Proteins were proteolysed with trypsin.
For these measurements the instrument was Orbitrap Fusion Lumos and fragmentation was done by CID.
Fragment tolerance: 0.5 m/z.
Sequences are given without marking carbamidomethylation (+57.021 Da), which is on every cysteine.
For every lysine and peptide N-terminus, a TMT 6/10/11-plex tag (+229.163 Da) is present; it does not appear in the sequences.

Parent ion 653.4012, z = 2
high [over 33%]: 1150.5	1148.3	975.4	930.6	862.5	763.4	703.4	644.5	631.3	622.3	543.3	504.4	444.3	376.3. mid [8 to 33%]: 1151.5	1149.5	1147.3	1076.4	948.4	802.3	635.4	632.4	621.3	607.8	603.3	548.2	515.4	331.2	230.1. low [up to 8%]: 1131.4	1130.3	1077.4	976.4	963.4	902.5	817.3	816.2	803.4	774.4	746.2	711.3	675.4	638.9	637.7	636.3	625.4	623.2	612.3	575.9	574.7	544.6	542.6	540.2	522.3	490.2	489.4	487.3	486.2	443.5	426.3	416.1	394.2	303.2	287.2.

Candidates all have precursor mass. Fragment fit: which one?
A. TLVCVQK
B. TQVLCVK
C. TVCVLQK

Choice A, TLVCVQK.

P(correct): 99%
Matched peaks: 376.3 = y(1)+ +K, 504.4 = y(2)+ +Q, 603.3 = y(3)+ +V, 763.4 = y(4)+ +C, 862.5 = y(5)+ +V, 331.2 = b(1)+ +T, 444.3 = b(2)+ +L, 543.3 = b(3)+ +V, 703.4 = b(4)+ +C, 802.3 = b(5)+ +V, 930.6 = b(6)+ +Q, 486.2 = y(2)-H2O+, 487.3 = y(2)-NH3+, 426.3 = b(2)-H2O+, 303.2 = a(1)+, 515.4 = a(3)+, 675.4 = a(4)+, 644.5 = precursor-H2O++, 803.4 = b(5)+ isotope